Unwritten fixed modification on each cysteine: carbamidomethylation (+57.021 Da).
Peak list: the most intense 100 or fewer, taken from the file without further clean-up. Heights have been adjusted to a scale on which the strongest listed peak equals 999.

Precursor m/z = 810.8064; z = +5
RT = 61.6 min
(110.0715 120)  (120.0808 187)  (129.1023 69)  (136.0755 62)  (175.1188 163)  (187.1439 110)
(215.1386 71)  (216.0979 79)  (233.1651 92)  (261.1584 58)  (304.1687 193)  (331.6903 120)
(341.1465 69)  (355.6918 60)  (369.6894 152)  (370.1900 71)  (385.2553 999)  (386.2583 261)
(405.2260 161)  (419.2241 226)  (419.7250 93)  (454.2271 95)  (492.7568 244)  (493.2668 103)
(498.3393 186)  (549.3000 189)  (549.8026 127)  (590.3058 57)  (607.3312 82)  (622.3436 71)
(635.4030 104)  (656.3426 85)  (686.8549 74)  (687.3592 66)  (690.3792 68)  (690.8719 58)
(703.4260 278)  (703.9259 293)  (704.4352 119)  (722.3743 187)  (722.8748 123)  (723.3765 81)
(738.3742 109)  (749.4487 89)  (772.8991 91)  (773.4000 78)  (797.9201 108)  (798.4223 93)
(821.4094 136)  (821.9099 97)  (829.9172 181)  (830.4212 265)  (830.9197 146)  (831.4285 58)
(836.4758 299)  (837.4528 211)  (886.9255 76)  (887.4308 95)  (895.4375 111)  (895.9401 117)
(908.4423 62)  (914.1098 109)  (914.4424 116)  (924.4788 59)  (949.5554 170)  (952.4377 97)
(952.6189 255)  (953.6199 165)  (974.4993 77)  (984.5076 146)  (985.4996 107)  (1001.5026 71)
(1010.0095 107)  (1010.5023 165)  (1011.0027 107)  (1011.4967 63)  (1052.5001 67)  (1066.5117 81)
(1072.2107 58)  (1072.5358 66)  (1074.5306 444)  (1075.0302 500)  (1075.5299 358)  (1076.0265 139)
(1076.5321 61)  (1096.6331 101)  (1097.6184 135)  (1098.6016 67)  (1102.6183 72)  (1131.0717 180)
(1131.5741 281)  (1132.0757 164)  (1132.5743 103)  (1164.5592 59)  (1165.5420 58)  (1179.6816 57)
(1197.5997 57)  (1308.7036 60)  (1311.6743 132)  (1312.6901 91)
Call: KNLHNMVFIVDPAHETTAELMNTAEM[Oxidation]FLSNHIPLR
Probability correct: 99%
Next best: n/a
Calculated monoisotopic mass: 4048.9961 Da
Protein match: UDP-glucose:glycoprotein glucosyltransferase 1 (UGGT1, Q9NYU2)
Protein positions: 494-528
Protein's organism: Homo sapiens
Observed mass: 4048.996 Da
Stretches of unproven order: K1-N5, V10-D11, P12-T17, P33-L34
Assigned peaks:
  110.0715 Imm-H
  120.0808 Imm-F
  175.1188 y1
  216.0979 internal-NT
  233.1651 internal-FI-CO
  261.1584 internal-FI
  304.1687 b5++
  369.6894 b6++
  370.1900 b6++ isotope
  385.2553 y3
  386.2583 y3 isotope
  419.2241 b7++
  419.7250 b7++ isotope
  492.7568 b8++
  498.3393 y4
  549.3000 b9++
  549.8026 b9++ isotope
  590.3058 b5-NH3
  607.3312 b5
  622.3436 y10++
  635.4030 y5
  656.3426 b11++
  686.8549 y11++
  687.3592 y11++ isotope
  690.3792 y12-CH4SO++
  722.3743 y12++
  722.8748 y12++ isotope
  723.3765 y12++ 2nd isotope
  738.3742 b6
  749.4487 y6
  772.8991 y13++
  773.4000 y13++ isotope
  797.9201 y14-CH4SO++
  798.4223 y14-CH4SO++ isotope
  821.4094 y14-NH3++
  821.9099 y14-NH3++ isotope
  829.9172 y14++
  830.4212 y14++ isotope
  830.9197 y14++ 2nd isotope
  831.4285 y14++ 3rd isotope
  836.4758 y7
  837.4528 b7
  886.9255 y15-NH3++
  887.4308 y15-NH3++ isotope
  895.4375 y15++
  895.9401 y15++ isotope
  949.5554 y8
  974.4993 b17++
  984.5076 b8
  1001.5026 b18-NH3++
  1010.0095 b18++
  1010.5023 b18++ isotope
  1011.0027 b18++ 2nd isotope
  1011.4967 b18++ 3rd isotope
  1074.5306 b19++
  1075.0302 b19++ isotope
  1075.5299 b19++ 2nd isotope
  1076.0265 b19++ 3rd isotope
  1096.6331 y9
  1131.0717 b20++
  1131.5741 b20++ isotope
  1132.0757 b20++ 2nd isotope
  1132.5743 b20++ 3rd isotope
  1308.7036 y11-CH4SO
  1311.6743 b11

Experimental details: The sample was prepared from Homo sapiens. Proteins were cut into peptides with trypsin. Acquired with HCD fragmentation.